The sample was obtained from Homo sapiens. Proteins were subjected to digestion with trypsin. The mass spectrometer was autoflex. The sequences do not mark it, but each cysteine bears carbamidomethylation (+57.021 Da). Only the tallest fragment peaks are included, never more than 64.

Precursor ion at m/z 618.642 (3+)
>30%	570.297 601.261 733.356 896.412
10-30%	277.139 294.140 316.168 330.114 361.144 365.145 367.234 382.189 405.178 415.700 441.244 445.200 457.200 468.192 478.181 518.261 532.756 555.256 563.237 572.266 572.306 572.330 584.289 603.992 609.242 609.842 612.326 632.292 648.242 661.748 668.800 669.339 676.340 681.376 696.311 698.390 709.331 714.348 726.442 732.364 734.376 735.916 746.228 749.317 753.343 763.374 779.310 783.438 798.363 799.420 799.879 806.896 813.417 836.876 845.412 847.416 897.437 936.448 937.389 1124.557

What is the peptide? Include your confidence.
IQFENVNIYYGTQHK (99%)

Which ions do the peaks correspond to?
277.139 is y5-NH3++; 405.178 is int(QFE); 441.244 is int(NVNI); 457.200 is int(ENVN); 518.261 is b4; 570.297 is y5; 632.292 is b5; 714.348 is b6-NH3; 733.356 is y6; 798.363 is y13-NH3++; 806.896 is y13++; 845.412 is b7; 896.412 is y7

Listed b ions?
b4, b5 and b7.